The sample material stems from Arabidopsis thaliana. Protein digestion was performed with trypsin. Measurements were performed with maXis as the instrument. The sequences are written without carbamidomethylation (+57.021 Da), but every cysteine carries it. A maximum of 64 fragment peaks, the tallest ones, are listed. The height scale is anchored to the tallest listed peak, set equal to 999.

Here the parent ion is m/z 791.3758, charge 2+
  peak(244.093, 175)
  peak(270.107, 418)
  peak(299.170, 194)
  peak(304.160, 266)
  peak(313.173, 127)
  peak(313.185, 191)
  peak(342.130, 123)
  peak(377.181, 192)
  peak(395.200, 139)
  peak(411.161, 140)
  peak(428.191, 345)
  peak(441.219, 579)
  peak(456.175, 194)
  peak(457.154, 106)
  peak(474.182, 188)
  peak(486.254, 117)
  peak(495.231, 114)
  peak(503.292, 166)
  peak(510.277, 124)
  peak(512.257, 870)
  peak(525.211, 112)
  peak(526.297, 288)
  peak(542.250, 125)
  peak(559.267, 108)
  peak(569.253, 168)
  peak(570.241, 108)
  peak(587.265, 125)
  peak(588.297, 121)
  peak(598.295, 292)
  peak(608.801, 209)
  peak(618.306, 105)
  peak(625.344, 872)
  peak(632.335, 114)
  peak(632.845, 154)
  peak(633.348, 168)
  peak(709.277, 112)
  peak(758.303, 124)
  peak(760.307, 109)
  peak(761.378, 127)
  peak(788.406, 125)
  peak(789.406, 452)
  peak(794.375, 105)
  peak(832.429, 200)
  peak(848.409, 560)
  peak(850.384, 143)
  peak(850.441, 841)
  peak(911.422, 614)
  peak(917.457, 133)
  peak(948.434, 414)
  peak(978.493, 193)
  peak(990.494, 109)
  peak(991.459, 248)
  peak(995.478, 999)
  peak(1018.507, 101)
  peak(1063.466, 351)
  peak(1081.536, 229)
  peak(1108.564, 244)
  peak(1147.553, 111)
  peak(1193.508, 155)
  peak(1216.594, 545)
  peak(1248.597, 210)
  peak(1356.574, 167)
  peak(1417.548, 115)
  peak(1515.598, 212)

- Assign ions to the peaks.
  503.292 [y4] | 632.335 [y5] | 761.378 [y6] | 848.409 [y7] | 995.478 [y8] | 1108.564 [y9] | 474.182 [b4] | 587.265 [b5] | 342.130 [b3-H2O] | 456.175 [b4-H2O] | 457.154 [b4-NH3] | 569.253 [b5-H2O] | 570.241 [b5-NH3] | 559.267 [a5]

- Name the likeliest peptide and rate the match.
  1) ETENIFSEESQLR: confident

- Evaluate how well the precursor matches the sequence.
  Theoretical m/z 791.3732; mass error +3.3 ppm.

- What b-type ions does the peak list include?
  b4 and b5.